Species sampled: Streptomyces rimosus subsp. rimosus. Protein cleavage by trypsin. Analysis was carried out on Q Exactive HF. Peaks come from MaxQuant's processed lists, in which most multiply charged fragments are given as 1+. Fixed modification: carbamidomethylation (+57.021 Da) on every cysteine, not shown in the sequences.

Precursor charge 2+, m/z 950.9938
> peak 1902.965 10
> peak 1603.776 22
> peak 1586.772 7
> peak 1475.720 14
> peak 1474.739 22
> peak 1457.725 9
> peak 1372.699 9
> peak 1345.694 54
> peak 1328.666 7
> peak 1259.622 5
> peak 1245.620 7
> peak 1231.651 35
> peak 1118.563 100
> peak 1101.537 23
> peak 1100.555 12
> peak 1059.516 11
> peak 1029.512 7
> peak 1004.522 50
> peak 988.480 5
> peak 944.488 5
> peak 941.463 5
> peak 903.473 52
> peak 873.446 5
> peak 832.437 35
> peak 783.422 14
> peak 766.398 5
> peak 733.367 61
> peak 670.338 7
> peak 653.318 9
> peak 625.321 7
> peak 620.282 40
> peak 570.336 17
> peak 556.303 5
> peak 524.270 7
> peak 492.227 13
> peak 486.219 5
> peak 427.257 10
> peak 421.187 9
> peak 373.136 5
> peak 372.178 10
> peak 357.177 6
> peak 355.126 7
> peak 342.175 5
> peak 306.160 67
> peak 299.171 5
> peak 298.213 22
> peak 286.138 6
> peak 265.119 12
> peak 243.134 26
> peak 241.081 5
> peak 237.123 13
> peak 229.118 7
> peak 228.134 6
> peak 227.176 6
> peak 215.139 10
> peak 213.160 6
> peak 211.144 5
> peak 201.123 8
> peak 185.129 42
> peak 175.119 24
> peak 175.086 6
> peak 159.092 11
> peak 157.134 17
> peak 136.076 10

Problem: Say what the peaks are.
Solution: 175.119 -> y(1) +R, 306.160 -> y(2) +M, 421.187 -> y(3) +D, 492.227 -> y(4) +A, 620.282 -> y(5) +Q, 733.367 -> y(6) +I, 832.437 -> y(7) +V, 903.473 -> y(8) +A, 1004.522 -> y(9) +T, 1118.563 -> y(10) +N, 1231.651 -> y(11) +L, 1345.694 -> y(12) +N, 1474.739 -> y(13) +E, 1603.776 -> y(14) +E, 185.129 -> b(2) +AL, 298.213 -> b(3) +L, 427.257 -> b(4) +E, 556.303 -> b(5) +E, 670.338 -> b(6) +N, 783.422 -> b(7) +L, 1100.555 -> y(10)-H2O, 1101.537 -> y(10)-NH3, 1328.666 -> y(12)-NH3, 653.318 -> b(6)-NH3, 766.398 -> b(7)-NH3, 157.134 -> a(2), 213.160 -> VI internal, 215.139 -> LE-CO internal, 227.176 -> LL internal, 228.134 -> NL internal, 243.134 -> LE internal, 355.126 -> EEN-H2O internal, 357.177 -> ENL internal, 372.178 -> LEE internal, 373.136 -> EEN internal, 486.219 -> LEEN internal

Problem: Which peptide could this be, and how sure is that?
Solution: ALLEENLNTAVIQADMR
How sure: 99%